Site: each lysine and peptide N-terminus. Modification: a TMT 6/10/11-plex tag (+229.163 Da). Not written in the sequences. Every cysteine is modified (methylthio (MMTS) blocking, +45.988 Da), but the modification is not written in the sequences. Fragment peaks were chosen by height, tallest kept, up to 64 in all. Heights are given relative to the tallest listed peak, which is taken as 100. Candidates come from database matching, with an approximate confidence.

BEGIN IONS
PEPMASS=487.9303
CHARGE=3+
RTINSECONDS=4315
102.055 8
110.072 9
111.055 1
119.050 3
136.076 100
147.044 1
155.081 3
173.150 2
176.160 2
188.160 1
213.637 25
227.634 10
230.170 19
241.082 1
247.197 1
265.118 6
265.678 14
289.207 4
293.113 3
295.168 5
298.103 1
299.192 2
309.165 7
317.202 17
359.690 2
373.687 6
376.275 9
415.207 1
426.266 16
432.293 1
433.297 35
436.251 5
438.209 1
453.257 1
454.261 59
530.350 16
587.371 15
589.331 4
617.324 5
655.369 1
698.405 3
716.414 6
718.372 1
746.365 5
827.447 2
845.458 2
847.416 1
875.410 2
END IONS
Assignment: SHYEEGPGK
Conf.: 0.99
Elemental formula: C59[13C]8H102N14[15N]2O20; Theoretical neutral mass: 1460.7665 Da; Matched intensity: 88%; Bonds covered: 8 of 8; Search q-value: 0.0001; Measured neutral mass: 1460.769 Da
Ions assigned:
- 376.275: y1 +K
- 433.297: y2 +G
- 530.350: y3 +P
- 265.678: y3^2
- 587.371: y4 +G
- 716.414: y5 +E
- 845.458: y6 +E
- 317.202: b1 +S
- 454.261: b2 +H
- 227.634: b2^2
- 617.324: b3 +Y
- 309.165: b3^2
- 746.365: b4 +E
- 373.687: b4^2
- 875.410: b5 +E
- 438.209: b5^2
- 698.405: y5-18
- 827.447: y6-18
- 436.251: b2-18
- 289.207: a1
- 426.266: a2
- 589.331: a3
- 718.372: a4
- 847.416: a5
- 155.081: GP internal
- 265.118: YE-28 internal
- 293.113: YE internal
- 102.055: immonium E
- 110.072: immonium H
- 136.076: immonium Y
- 230.170: cleaved tag

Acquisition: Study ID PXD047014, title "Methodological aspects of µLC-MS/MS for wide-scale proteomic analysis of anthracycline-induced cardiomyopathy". Origin (species): Oryctolagus cuniculus. Experimental condition: strain: New Zealand White; material: left ventricular myocardium; tmt channels: daunorubicin-treated and saline control, 3 animals each. Protein cleavage by trypsin. The fragmentation method was HCD, and the measurements were made on Q Exactive.